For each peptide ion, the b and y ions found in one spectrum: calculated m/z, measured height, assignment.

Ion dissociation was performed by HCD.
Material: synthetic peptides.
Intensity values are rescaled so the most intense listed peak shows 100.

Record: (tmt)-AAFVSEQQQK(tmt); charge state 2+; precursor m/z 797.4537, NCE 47
301.207 83 b1
372.244 100 b2
376.276 26 y1
504.334 11 y2
519.313 76 b3
618.381 23 b4
632.393 5 y3
705.413 14 b5
760.451 2 y4
834.456 9 b6
889.494 1 y5
962.514 5 b7
976.526 2 y6

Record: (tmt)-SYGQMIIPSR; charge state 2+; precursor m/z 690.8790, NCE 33
175.119 91 y1
262.151 4 y2
317.202 65 b1
359.204 100 y3
472.288 25 y4
480.266 26 b2
537.287 15 b3
585.372 13 y5
665.346 56 b4
716.412 14 y6
796.386 73 b5
844.471 5 y7
901.492 22 y8
909.470 71 b6
1022.554 58 b7
1064.556 22 y9
1206.639 10 b9

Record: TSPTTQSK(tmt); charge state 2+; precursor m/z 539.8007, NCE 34
189.087 2 b2
346.711 5 y4++
376.276 15 y1
397.234 3 y5++
445.761 100 y6++
463.308 57 y2
489.277 5 y7++
591.366 36 y3
692.414 47 y4
793.462 24 y5
890.514 13 y6

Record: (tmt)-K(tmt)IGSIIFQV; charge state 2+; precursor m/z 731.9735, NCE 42
118.086 2 y1
246.145 4 y2
422.786 100 b4++
479.328 80 b5++
535.871 40 b6++
587.428 17 b1
609.405 7 b7++
673.434 1 b8++
700.512 5 b2
757.534 5 b3
844.566 26 b4
957.650 17 b5
1070.734 7 b6

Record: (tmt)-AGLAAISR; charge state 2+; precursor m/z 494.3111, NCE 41
175.119 86 y1
262.151 14 y2
301.207 15 b1
358.229 18 b2
375.235 4 y3
446.272 8 y4
471.313 43 b3
517.309 8 y5
542.350 100 b4
613.387 100 b5
630.393 3 y6
687.415 19 y7
726.471 12 b6

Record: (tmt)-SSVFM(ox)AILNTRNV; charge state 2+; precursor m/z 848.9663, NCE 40
232.129 5 y2
317.202 55 b1
388.230 22 y3
404.234 100 b2
489.278 13 y4
503.303 89 b3
603.321 10 y5
650.371 66 b4
716.405 22 y6
733.405 50 b11++
797.406 14 b5
829.489 14 y7
868.444 23 b6
900.526 33 y8
981.528 7 b7